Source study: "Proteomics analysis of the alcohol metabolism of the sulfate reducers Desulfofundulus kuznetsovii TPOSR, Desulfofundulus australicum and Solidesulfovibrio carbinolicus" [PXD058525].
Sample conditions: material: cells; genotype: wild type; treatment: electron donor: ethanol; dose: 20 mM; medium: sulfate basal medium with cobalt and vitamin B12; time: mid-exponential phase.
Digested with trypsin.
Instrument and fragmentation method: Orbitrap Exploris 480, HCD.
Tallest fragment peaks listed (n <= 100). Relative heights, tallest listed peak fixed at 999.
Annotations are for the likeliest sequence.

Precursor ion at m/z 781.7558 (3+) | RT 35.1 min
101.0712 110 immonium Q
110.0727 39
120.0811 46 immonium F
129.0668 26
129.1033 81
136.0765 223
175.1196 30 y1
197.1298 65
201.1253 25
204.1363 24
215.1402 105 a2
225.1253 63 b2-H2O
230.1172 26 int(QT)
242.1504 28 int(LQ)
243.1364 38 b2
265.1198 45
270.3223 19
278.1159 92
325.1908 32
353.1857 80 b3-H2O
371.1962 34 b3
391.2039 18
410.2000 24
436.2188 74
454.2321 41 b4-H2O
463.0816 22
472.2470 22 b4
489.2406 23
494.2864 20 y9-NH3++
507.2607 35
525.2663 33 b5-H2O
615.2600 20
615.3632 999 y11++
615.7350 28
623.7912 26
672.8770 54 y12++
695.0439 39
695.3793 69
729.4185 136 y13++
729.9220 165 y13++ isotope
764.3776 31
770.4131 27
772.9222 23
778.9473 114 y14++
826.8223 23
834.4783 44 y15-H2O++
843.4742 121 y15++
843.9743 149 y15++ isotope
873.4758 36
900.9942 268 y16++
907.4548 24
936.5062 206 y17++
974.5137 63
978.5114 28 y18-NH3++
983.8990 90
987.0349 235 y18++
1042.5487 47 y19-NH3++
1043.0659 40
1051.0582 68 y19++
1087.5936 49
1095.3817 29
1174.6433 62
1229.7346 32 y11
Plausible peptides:
1) ELQTADEVLDPQALTIGFARR 0.99
Molecular formula: C102H167N29O34
Cleavages seen: 10 of 20
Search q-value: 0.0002
Source protein: Alpha-glucan phosphorylase (C3Y92_19675, A0A4P6HPV6)